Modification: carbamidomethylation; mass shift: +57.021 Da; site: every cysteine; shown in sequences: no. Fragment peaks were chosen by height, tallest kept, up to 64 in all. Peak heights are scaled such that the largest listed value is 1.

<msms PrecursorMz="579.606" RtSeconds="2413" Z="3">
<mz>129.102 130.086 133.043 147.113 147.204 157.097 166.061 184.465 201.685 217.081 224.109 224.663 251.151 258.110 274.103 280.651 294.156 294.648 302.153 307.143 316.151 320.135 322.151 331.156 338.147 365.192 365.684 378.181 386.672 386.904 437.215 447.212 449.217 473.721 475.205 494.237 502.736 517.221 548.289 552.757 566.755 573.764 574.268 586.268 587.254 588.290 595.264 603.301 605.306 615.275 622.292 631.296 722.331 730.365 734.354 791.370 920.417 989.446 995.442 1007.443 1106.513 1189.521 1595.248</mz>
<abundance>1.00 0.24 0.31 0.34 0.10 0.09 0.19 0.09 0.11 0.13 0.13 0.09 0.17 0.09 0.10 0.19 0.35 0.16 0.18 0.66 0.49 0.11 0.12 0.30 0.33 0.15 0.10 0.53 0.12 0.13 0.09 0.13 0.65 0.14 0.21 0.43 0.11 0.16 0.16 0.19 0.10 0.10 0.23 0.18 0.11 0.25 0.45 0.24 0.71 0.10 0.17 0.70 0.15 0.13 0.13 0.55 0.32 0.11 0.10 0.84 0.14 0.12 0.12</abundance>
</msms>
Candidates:
* [Carbamyl]-IHAEHVSEGEGVAACK, probability 0.90
Modifications: carbamylation on the N-terminus | Matched intensity: 75% | Backbone bonds with an ion: 15 of 15 | Neutral mass: 1735.796 Da | Order not shown by the fragments: none
Peak identities:
147.113	y1
307.143	y2
378.181	y3
449.217	y4
548.289	y5
605.306	y6
734.354	y7
791.370	y8
920.417	y9
1007.443	y10
1106.513	y11
622.292	y12++
722.331	y14++
157.097	b1
294.156	b2
365.192	b3
494.237	b4
631.296	b5
316.151	b5++
730.365	b6
365.684	b6++
473.721	b8++
566.755	b10++
1189.521	b11
595.264	b11++
130.086	y1-NH3
294.648	y6-NH3++
989.446	y10-H2O
129.102	a1
603.301	a5
217.081	internal-SE
274.103	internal-SEG
320.135	internal-HAE-H2O
338.147	internal-HAE
437.215	internal-AEHV
475.205	internal-HAEH
133.043	imm(C(cam))

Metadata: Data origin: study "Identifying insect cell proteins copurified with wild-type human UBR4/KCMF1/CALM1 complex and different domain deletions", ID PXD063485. The analysed material came from Trichoplusia ni. For digestion, trypsin was used. Tandem mass spectra were obtained on Orbitrap Exploris 480 by means of HCD fragmentation.